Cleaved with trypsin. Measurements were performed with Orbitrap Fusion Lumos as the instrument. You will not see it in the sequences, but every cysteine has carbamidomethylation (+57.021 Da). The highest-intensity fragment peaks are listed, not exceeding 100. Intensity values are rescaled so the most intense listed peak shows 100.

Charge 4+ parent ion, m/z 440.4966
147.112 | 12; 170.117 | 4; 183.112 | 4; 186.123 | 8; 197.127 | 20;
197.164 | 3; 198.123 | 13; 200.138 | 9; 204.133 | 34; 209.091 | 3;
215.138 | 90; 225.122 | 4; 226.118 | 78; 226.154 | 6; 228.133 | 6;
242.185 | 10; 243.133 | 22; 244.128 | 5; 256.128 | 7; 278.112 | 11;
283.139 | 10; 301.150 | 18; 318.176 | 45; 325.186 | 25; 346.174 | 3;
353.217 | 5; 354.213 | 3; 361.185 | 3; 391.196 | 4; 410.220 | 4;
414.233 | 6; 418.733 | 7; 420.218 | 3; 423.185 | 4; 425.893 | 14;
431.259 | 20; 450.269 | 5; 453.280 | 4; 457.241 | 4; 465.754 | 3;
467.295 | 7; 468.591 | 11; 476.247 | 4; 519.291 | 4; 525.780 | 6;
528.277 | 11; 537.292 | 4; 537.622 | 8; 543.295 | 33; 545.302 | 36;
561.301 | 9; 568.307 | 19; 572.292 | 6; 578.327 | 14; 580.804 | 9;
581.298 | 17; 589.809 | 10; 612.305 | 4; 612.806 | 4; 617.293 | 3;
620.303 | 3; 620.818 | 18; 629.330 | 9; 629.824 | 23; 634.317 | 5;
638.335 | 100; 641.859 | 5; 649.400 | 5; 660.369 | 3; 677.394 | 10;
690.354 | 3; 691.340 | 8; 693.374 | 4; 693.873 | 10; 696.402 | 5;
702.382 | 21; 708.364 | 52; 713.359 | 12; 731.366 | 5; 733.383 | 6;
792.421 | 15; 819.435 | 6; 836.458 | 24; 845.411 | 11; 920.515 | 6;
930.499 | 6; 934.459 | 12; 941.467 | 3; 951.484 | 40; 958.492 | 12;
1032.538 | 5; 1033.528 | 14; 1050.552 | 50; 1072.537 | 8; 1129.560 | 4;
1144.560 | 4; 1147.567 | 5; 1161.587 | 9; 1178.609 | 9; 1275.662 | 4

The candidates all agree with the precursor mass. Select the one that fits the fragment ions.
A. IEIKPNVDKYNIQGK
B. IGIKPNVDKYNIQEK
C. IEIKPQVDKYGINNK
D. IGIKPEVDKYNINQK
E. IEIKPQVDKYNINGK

E
In terms of matched b and y ions, the counts are 11 for A, 1 for B, 17 for C, 2 for D and 21 for E.

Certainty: almost certain, 99%
Peak assignments:
y1: 147.112
y2-H2O: 186.123
internal PQ-CO: 198.123
internal QV-CO: 200.138
y2: 204.133
a2: 215.138
b2-H2O: 225.122
internal PQ: 226.118
internal KP: 226.154
internal QV: 228.133
internal IK: 242.185
b2: 243.133
internal DK: 244.128
internal YN: 278.112
y3-NH3: 301.150
y3: 318.176
internal PQV: 325.186
y6-NH3++: 346.174
internal KPQ: 354.213
internal YNI: 391.196
y7-NH3++: 410.220
y4-NH3: 414.233
y7++: 418.733
y11+++: 425.893
y4: 431.259
internal KPQV: 453.280
internal IKPQ: 467.295
y12+++: 468.591
y8++: 476.247
b13+++: 519.291
y9++: 525.780
y5-NH3: 528.277
y5: 545.302
internal PQVDK: 568.307
y10-H2O++: 580.804
y10-NH3++: 581.298
y10++: 589.809
y11-H2O++: 629.330
y11-NH3++: 629.824
y11++: 638.335
y6-NH3: 691.340
y12-H2O++: 693.374
y12-NH3++: 693.873
y12++: 702.382
y6: 708.364
internal PQVDKY: 731.366
y7-NH3: 819.435
y7: 836.458
y8-NH3: 934.459
y8: 951.484
y9-H2O: 1032.538
y9-NH3: 1033.528
y9: 1050.552
y10-NH3: 1161.587
y10: 1178.609
y11: 1275.662